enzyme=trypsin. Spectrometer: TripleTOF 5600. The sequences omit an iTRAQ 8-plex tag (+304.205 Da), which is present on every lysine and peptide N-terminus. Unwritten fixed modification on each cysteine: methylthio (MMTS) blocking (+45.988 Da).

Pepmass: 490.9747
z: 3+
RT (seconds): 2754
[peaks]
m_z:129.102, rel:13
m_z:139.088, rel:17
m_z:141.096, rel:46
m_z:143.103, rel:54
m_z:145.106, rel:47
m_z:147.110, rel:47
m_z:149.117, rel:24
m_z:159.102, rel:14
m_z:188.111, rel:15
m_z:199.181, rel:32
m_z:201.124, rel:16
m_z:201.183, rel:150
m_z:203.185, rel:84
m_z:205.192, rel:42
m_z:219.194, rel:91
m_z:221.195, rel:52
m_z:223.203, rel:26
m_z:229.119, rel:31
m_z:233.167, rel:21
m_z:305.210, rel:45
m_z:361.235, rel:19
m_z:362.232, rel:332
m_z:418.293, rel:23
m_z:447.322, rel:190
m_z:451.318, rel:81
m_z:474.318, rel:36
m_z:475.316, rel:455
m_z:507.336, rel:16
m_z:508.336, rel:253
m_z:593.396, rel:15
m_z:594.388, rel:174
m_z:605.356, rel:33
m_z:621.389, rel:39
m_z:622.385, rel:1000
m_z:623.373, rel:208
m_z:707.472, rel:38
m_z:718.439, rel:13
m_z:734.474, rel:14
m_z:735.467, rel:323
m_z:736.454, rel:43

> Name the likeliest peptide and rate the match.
{"GLFIIDGK": 0.99}

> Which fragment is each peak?
451.318,y1
508.336,y2
736.454,y4
362.232,b1
475.316,b2
622.385,b3
735.467,b4
605.356,y3-H2O
718.439,y4-H2O
447.322,a2
594.388,a3
707.472,a4
201.124,internal-ID-CO
229.119,internal-ID
305.210,whole tag